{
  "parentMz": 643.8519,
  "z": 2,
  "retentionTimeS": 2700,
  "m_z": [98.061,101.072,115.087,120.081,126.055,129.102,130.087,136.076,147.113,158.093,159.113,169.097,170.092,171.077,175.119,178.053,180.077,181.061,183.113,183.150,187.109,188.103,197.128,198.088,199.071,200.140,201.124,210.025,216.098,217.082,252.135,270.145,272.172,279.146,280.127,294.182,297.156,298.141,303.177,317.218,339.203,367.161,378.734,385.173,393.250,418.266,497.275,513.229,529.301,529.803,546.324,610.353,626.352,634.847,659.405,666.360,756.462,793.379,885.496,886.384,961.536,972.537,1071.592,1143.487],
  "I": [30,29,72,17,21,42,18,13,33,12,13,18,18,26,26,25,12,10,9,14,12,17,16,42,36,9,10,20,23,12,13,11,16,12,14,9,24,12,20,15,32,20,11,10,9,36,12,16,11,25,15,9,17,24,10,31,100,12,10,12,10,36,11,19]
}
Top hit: QSVSEPLQTGIK
Confidence: 0.99
Mods: none
Molecular formula: C55H95N15O20
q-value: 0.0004
Source protein: ATP synthase subunit alpha (atpA, A0R202)
Location: 143-154
Species: Mycolicibacterium smegmatis
Neutral mass: 1285.689 Da
Residues the ladder does not order: Q1-S2, G10-I11
Peak identities: 101.072 (a1), 129.102 (y1-H2O), 130.087 (y1-NH3), 147.113 (y1), 159.113 (int SV-CO), 169.097 (int SV-H2O), 187.109 (int SV), 188.103 (a2), 198.088 (b2-H2O), 199.071 (b2-NH3), 216.098 (b2), 217.082 (int SE), 297.156 (b3-H2O), 298.141 (b3-NH3), 317.218 (y3), 339.203 (int PLQ), 378.734 (y7(2+)), 385.173 (b4-NH3), 418.266 (y4), 497.275 (int PLQTG), 513.229 (b5-H2O), 529.301 (y5-NH3), 546.324 (y5), 610.353 (int PLQTGI), 634.847 (precursor-H2O(2+)), 659.405 (y6), 756.462 (y7), 885.496 (y8), 972.537 (y9)

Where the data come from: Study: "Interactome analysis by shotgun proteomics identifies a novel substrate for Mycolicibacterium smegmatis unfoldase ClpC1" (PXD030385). Organism of origin: Mycolicibacterium smegmatis MC2 155. Proteins were cut into peptides with trypsin. Instrument = Q Exactive.